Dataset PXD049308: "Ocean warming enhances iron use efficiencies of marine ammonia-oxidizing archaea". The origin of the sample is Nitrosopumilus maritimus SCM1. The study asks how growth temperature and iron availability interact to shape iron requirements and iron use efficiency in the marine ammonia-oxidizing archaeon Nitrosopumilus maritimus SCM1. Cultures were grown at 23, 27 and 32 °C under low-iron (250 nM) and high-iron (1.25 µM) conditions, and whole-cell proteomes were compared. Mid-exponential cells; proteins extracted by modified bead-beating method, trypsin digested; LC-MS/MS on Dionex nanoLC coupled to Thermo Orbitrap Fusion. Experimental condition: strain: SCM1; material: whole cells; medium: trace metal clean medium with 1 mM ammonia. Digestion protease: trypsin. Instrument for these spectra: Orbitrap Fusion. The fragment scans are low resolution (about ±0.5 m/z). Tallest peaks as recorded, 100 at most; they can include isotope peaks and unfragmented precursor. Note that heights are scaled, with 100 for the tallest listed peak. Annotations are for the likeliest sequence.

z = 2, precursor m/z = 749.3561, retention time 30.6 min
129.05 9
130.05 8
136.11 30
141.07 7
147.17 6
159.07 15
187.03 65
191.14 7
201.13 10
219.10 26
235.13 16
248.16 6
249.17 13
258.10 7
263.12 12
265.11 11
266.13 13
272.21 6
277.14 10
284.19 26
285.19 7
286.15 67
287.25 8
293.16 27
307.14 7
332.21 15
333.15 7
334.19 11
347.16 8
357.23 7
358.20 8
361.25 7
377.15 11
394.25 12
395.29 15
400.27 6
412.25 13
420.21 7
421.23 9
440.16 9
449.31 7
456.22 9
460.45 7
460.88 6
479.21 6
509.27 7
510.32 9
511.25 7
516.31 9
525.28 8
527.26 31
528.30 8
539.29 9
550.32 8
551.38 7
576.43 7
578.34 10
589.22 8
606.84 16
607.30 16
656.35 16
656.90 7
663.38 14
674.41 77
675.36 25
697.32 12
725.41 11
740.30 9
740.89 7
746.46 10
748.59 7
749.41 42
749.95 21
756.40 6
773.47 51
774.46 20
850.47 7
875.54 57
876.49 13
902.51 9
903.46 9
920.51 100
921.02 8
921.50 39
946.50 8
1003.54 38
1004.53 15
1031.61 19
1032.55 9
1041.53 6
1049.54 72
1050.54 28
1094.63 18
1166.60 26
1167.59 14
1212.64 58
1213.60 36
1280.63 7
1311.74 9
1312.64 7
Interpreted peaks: 147.17 y1 +K; 284.19 y2 +H; 412.25 y3 +Q; 527.26 y4 +D; 674.41 y5 +F; 773.47 y6 +V; 920.51 y7 +F; 460.88 y7^2; 1049.54 y8 +E; 525.28 y8^2; 1212.64 y9 +Y; 606.84 y9^2; 1311.74 y10 +V; 187.03 b2 +GE; 286.15 b3 +V; 449.31 b4 +Y; 578.34 b5 +E; 725.41 b6 +F; 129.05 y1-H2O; 266.13 y2-H2O; 394.25 y3-H2O; 509.27 y4-H2O; 756.40 y6-NH3; 902.51 y7-H2O; 159.07 a2; 258.10 a3; 421.23 a4; 550.32 a5; 697.32 a6; 656.35 y5-H2O or y10^2; 740.30 prec-H2O^2; 136.11 imm(Y); 528.30 y4 isotope; 675.36 y5 isotope; 774.46 y6 isotope; 1050.54 y8 isotope; 1213.60 y9 isotope; 1312.64 y10 isotope
Top hit: GEVYEFVFDQHK (confidence 0.99)
Elemental formula: C70H96N16O21
Precursor mass error: +2.7 ppm
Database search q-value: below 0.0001
Protein's organism: Nitrosopumilus maritimus
Measured neutral mass: 1496.698 Da